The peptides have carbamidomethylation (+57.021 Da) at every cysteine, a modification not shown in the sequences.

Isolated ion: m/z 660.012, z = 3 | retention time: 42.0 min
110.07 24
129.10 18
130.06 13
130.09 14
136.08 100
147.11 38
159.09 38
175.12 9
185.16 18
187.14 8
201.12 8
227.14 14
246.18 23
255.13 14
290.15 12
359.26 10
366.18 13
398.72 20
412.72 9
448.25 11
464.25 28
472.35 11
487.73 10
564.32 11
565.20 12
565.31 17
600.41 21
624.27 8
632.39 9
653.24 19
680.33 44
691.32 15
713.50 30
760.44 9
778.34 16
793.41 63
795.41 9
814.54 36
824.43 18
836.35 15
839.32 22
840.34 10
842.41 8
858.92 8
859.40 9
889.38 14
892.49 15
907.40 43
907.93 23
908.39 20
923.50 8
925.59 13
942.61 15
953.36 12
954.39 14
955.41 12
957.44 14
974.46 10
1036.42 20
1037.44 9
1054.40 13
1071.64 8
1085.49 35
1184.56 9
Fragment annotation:
  147.11 y1 +K
  246.18 y2 +V
  359.26 y3 +L
  472.35 y4 +L
  600.41 y5 +Q
  713.50 y6 +L
  814.54 y7 +T
  942.61 y8 +Q
  1071.64 y9 +E
  366.18 b3 +LDH
  691.32 b6 +PNN
  778.34 b7 +S
  907.40 b8 +E
  1036.42 b9 +E
  129.10 y1-H2O
  130.09 y1-NH3
  925.59 y8-NH3
  889.38 b8-H2O
  624.27 b11-H2O²⁺
  201.12 a2
  110.07 imm. H
Candidate peptides:
1. LDHPNNSEEQTLQLLVK, almost certain, 99%
Modifications: none
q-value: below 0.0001
Stretches of unproven order: L1-H3, P4-N6
Looks chimeric with: LVDHVYDDQVIDSMTVK (3+), giving b5 564.32, y6 680.33, y7 793.41, b7 842.41, b8 957.44, b9 1085.49, b10 1184.56

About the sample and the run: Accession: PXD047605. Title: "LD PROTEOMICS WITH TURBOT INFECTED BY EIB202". Sample organism: Scophthalmus maximus. Sample conditions: material: liver lipid droplets; time: 48 hours post-injection; treatment: PBS injection (control). Proteolytic enzyme: trypsin. Fragmentation was carried out by HCD, with Q Exactive HF as the instrument.